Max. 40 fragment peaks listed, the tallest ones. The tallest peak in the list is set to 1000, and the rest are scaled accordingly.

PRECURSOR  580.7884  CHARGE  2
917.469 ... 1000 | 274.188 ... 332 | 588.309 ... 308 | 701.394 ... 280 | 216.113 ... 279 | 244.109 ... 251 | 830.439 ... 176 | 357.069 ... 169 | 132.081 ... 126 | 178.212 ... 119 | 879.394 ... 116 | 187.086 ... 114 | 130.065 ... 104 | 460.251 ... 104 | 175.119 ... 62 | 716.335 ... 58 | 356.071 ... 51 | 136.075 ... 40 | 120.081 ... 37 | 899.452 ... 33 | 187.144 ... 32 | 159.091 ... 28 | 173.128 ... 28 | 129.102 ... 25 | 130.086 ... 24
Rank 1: GWSELQADVR, almost certain, 99%
PTMs: none | Formula: C50H77N15O17 | Precursor error: +0.1 ppm | Intensity explained: 73% | From protein: Uncharacterized protein LOC113506778 isoform X1 (LOC113506778, A0A7E5WY62) | Protein positions: 196-205 | Neutral mass: 1159.562 Da
Peak assignments:
| m/z | ion |
|---|---|
| 159.091 | W immonium |
| 175.119 | y1 |
| 216.113 | a2 |
| 244.109 | b2 |
| 274.188 | y2 |
| 460.251 | y4 |
| 588.309 | y5 |
| 701.394 | y6 |
| 830.439 | y7 |
| 899.452 | y8-H2O |
| 917.469 | y8 |

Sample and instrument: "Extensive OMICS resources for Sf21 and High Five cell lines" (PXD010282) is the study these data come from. Organisms in this study: Spodoptera frugiperda and Trichoplusia ni. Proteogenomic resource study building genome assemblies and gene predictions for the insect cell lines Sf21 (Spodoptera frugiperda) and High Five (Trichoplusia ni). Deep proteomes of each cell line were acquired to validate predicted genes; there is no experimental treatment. Protease used: trypsin. The peak lists were processed by MaxQuant, which moves fragments of known charge to their 1+ m/z.